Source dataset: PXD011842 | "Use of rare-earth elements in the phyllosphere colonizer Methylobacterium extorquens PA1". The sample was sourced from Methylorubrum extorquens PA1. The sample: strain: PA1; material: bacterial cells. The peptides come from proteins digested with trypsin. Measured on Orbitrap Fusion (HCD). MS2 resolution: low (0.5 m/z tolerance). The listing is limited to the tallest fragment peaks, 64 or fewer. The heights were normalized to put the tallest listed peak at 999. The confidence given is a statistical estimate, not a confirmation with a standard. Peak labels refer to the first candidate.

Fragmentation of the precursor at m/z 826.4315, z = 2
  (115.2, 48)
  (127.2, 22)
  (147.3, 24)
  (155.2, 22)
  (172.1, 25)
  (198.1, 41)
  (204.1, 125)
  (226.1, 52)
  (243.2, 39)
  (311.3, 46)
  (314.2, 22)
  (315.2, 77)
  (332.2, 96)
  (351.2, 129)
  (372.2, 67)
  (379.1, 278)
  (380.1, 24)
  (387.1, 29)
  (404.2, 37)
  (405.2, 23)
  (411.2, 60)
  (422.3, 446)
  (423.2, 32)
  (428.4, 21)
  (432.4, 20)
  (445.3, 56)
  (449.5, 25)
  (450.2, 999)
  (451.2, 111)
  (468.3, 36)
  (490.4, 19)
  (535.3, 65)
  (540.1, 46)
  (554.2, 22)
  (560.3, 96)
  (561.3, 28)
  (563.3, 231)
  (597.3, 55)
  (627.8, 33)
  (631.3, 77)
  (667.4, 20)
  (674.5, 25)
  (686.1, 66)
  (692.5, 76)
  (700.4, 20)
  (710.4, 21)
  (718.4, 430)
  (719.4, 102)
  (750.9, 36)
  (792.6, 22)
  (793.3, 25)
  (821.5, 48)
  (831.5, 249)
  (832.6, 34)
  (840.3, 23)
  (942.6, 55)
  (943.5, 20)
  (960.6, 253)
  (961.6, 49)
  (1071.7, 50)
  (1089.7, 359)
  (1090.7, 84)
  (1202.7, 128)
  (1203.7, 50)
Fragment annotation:
y(1) 147.3
y(2) 204.1
y(3) 332.2
y(4) 445.3
y(5) 560.3
y(6) 631.3
y(7) 718.4
y(8) 831.5
y(9) 960.6
y(10) 1089.7
y(11) 1202.7
b(4) 379.1
b(5) 450.2
b(6) 563.3
b(7) 692.5
b(8) 821.5
y(3)-H2O 314.2
y(3)-NH3 315.2
y(7)-H2O 700.4
y(9)-H2O 942.6
b(7)-H2O 674.5
a(4) 351.2
a(5) 422.3
a(6) 535.3
b(4) M+1 380.1
b(5) M+1 451.2
y(5) M+1 561.3
y(7) M+1 719.4
y(8) M+1 832.6
y(9) M+1 961.6
y(10) M+1 1090.7
y(11) M+1 1203.7
Peptide: (pyro)-QIGPALEEISADLQGK
Confidence: 99%
Elemental formula: C72H118N18O26; Mass error: +1.2 ppm; Explained intensity: 81%; Cleavages seen: 12 of 15; Source protein: Thioredoxin (trxA, A0A1S1P312); Location: 36-51; Species: Methylorubrum extorquens; Order not fixed by the main ion series: Q1-P4